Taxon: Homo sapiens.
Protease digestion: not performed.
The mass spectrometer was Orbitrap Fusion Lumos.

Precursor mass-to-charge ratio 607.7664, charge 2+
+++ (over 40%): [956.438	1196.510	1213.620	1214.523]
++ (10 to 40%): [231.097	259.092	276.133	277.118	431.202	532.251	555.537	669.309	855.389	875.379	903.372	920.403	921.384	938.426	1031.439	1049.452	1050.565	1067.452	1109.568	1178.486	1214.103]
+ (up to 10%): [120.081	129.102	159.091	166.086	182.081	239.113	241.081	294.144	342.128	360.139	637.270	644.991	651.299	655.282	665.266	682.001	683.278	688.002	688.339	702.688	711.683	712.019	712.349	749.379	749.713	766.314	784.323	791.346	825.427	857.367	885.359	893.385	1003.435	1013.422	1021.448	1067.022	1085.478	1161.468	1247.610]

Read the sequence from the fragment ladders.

Precursor neutral mass is 1213.518 Da (m/z 607.7664, charge state 2+).

y series read C-terminus first; origin at water plus a proton (19.018):
y1 166.086: +147.068 = F
y2 294.144: +128.058 = Q
y3 431.202: +137.058 = H
y4 532.251: +101.049 = T
y5 669.309: +137.058 = H
y6 855.389: +186.080 = W
y7 956.438: +101.049 = T
y8 1085.478: +129.040 = E
Gap from the last y ion to MH+: 129.05 = E

b series from the N-terminal end, starting value H+ (1.007):
b2 259.092: +258.085 = maybe E + E
b3 360.139: +101.047 = T
b5 683.278: +323.139 = possibly H + W (order not shown)
b6 784.323: +101.045 = T
b7 921.384: +137.061 = H
Final b -> MH+ less water: 275.13 = possibly F + Q, or K + M(+15.99) (order not shown)

EETWHTHQF, calculated mass 1213.515 Da, is the peptide that was matched.

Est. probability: 0.99
Fragment matches: 120.081: immonium F; 159.091: immonium W; 166.086: y1; 231.097: a2; 239.113: internal HT; 241.081: b2-H2O; 259.092: b2; 276.133: y2-H2O; 277.118: y2-NH3; 294.144: y2; 342.128: b3-H2O; 360.139: b3; 431.202: y3; 532.251: y4; 651.299: y5-H2O; 655.282: a5; 665.266: b5-H2O; 669.309: y5; 683.278: b5; 766.314: b6-H2O; 784.323: b6; 855.389: y6; 893.385: a7; 903.372: b7-H2O; 921.384: b7; 938.426: y7-H2O; 956.438: y7; 1031.439: b8-H2O; 1085.478: y8; 1214.523: parent